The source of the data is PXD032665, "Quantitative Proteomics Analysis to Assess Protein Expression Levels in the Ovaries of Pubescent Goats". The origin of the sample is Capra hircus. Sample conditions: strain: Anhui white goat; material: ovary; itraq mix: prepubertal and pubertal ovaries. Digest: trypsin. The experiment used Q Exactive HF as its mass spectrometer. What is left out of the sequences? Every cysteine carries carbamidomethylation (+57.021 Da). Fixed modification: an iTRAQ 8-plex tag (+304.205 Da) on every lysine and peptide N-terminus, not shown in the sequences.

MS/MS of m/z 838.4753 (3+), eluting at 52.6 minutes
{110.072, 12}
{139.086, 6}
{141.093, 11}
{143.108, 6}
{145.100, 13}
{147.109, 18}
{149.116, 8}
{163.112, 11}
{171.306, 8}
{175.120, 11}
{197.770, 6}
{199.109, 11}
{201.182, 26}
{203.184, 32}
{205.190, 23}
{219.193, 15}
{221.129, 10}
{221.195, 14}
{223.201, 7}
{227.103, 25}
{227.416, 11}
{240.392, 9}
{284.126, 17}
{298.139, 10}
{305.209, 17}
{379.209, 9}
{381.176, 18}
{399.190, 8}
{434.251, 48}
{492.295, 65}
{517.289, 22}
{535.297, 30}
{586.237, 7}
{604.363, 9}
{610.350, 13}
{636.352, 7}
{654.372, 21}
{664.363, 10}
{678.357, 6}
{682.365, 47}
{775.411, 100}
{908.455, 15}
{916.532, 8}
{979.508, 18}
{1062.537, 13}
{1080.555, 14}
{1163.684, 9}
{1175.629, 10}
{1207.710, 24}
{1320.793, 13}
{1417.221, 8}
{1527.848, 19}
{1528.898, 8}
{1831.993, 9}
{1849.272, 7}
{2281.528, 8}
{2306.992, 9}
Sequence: ETFPEATIIKPADIFGR 0.99
Calculated monoisotopic mass: 2512.4151 Da
Explained intensity: 60%
Backbone bonds with an ion: 13 of 16
Residues the ladder does not order: P4-E5, A12-D13, F15-G16
Annotated peaks:
{110.072, 12} (?)
{139.086, 6} (?)
{141.093, 11} (?)
{143.108, 6} (?)
{145.100, 13} (?)
{147.109, 18} (?)
{149.116, 8} (?)
{163.112, 11} (?)
{171.306, 8} (?)
{175.120, 11} (y1)
{197.770, 6} (?)
{199.109, 11} (internal PE-CO)
{201.182, 26} (?)
{203.184, 32} (?)
{205.190, 23} (?)
{219.193, 15} (?)
{221.129, 10} (?)
{221.195, 14} (?)
{223.201, 7} (?)
{227.103, 25} (internal PE)
{227.416, 11} (?)
{240.392, 9} (?)
{284.126, 17} (internal PAD)
{298.139, 10} (internal PEA)
{305.209, 17} (?)
{379.209, 9} (y3)
{381.176, 18} (?)
{399.190, 8} (internal PEAT)
{434.251, 48} (b1)
{492.295, 65} (y4)
{517.289, 22} (b2-H2O)
{535.297, 30} (b2)
{586.237, 7} (?)
{604.363, 9} (y8 2+)
{610.350, 13} (?)
{636.352, 7} (?)
{654.372, 21} (a3)
{664.363, 10} (b3-H2O)
{678.357, 6} (y6)
{682.365, 47} (b3)
{775.411, 100} (y7)
{908.455, 15} (b5)
{916.532, 8} (y14 2+)
{979.508, 18} (b6)
{1062.537, 13} (b7-H2O)
{1080.555, 14} (b7)
{1163.684, 9} (?)
{1175.629, 10} (b8-H2O)
{1207.710, 24} (y8)
{1320.793, 13} (y9)
{1417.221, 8} (?)
{1527.848, 19} (?)
{1528.898, 8} (?)
{1831.993, 9} (?)
{1849.272, 7} (?)
{2281.528, 8} (?)
{2306.992, 9} (?)